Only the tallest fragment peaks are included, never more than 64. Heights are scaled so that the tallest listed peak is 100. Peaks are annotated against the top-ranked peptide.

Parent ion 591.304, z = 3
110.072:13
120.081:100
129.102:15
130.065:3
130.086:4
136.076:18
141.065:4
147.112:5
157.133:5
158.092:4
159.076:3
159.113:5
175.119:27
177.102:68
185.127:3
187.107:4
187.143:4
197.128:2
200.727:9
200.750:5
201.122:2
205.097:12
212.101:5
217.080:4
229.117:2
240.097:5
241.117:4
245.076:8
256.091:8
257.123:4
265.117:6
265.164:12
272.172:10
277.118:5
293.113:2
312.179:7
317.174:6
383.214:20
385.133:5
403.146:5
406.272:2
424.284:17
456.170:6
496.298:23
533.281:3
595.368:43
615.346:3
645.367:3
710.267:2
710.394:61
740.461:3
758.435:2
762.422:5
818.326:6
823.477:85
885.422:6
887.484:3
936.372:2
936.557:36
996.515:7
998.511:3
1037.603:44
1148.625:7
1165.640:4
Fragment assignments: 175.119 (y1 +R); 312.179 (y2 +H); 383.214 (y3 +A); 496.298 (y4 +L); 595.368 (y5 +V); 710.394 (y6 +D); 823.477 (y7 +I); 936.557 (y8 +I); 1037.603 (y9 +T); 205.097 (b2 +GF); 158.092 (y1-NH3); 818.326 (b8-H2O); 177.102 (a2); 141.065 (internal-GT-H2O); 157.133 (internal-LA-CO); 159.076 (internal-GT); 185.127 (internal-LA); 201.122 (internal-ID-CO); 217.080 (internal-TD); 229.117 (internal-ID); 245.076 (internal-DE); 403.146 (internal-GTDE); 110.072 (imm. H); 120.081 (imm. F)
Proposed peptides:
1) GFGTDEQTIIDVLAHR (confidence 99%)
Elemental formula: C77H122N22O26
Cleavages seen: 10 of 15
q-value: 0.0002
Source protein: Annexin (LOC409533, A0A7M7TFN0)
Protein positions: 36-51
Stretches of unproven order: G1-F2, G3-Q7

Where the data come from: The sample was sourced from Apis mellifera. Digestion: trypsin. The spectra were recorded on Q Exactive.